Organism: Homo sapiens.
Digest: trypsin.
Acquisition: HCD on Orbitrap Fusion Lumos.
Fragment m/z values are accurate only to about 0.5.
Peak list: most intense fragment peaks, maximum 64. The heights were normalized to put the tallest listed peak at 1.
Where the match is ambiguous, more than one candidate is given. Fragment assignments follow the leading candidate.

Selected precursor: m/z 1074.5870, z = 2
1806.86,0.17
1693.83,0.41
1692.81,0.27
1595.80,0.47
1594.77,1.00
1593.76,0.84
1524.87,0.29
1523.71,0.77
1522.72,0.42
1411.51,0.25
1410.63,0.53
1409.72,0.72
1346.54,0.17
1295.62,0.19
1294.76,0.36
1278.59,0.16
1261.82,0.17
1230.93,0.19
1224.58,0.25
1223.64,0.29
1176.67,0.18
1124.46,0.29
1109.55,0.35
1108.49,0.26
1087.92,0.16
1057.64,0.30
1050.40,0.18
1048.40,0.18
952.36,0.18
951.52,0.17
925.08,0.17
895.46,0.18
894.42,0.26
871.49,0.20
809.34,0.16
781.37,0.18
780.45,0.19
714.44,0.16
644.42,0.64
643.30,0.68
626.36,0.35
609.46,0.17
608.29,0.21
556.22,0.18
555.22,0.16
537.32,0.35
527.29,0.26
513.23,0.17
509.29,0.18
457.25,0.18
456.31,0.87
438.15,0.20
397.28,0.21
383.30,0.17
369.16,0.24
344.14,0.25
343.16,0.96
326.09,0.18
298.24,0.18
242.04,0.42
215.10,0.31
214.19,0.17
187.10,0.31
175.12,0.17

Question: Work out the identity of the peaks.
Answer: 643.30 y6, 780.45 y7 +H, 894.42 y8 +N, 1108.49 y10 +TI, 1223.64 y11 +D, 1294.76 y12 +A, 1409.72 y13 +D, 1522.72 y14 +L, 1593.76 y15 +A, 1692.81 y16 +V, 215.10 b2 +TL, 343.16 b3 +Q, 456.31 b4 +L, 555.22 b5 +V, 626.36 b6 +A, 326.09 b3-NH3, 438.15 b4-H2O, 537.32 b5-H2O, 608.29 b6-H2O, 1124.46 b11-NH3, 187.10 a2, 527.29 a5, 895.46 y8 iso1, 1224.58 y11 iso1, 1295.62 y12 iso1, 1410.63 y13 iso1, 1594.77 y15 iso1

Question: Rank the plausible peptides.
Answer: {"TLQLVALDADTINHPAQLSK": "99%"}

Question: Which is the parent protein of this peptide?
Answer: Voltage-dependent L-type calcium channel subunit beta-1 (CACNB1, Q02641), residues 315 to 334.

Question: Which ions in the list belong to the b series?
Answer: b2, b3, b4, b5 and b6.

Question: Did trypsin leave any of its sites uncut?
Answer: No missed cleavages.